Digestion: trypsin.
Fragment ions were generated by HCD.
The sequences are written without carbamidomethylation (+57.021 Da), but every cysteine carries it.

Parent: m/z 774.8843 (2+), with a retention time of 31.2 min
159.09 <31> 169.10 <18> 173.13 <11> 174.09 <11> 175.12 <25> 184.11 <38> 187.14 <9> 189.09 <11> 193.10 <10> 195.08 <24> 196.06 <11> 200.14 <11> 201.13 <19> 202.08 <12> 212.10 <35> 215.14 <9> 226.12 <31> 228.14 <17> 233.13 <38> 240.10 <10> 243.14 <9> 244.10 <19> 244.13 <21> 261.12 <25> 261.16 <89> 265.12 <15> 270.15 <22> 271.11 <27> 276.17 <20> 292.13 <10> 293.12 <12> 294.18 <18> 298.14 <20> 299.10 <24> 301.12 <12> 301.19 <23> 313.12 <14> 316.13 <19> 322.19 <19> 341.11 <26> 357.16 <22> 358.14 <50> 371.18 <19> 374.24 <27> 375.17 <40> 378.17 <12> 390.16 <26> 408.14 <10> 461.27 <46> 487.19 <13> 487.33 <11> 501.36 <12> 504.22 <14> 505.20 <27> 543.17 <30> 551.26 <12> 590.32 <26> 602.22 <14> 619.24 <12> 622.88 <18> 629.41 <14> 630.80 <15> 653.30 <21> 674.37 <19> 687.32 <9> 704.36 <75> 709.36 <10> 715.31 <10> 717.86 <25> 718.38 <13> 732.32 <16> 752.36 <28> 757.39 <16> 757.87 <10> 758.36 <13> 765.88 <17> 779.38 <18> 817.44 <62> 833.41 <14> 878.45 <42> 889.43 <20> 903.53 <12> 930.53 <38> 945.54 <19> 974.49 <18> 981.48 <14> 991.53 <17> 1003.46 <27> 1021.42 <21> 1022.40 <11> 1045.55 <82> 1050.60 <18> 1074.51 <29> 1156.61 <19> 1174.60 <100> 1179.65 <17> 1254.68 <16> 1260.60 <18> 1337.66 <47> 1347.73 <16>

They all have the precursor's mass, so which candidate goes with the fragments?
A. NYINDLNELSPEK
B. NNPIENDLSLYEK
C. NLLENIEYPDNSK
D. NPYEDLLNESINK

Candidate D, NPYEDLLNESINK. b and y ions matched to peaks: 1 for A, 2 for B, 2 for C and 16 for D.

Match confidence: very strong
Fragment matches: int SI-CO at 173.13, a2 at 184.11, b2-NH3 at 195.08, int LN-CO at 200.14, int SI at 201.13, b2 at 212.10, int LN at 228.14, int PY-CO at 233.13, int NE at 244.10, y2-NH3 at 244.13, int PY at 261.12, y2 at 261.16, int YE-CO at 265.12, int YE at 293.12, b3-H2O at 357.16, b3-NH3 at 358.14, y3 at 374.24, b3 at 375.17, int YED at 408.14, y4 at 461.27, b4-NH3 at 487.19, b4 at 504.22, int PYED at 505.20, y5 at 590.32, b5-NH3 at 602.22, b5 at 619.24, y6 at 704.36, y12-NH3 2+ at 709.36, y12 2+ at 717.86, b6 at 732.32, precursor-H2O 2+ at 765.88, y7 at 817.44, y8 at 930.53, y9 at 1045.55, y10 at 1174.60, y11 at 1337.66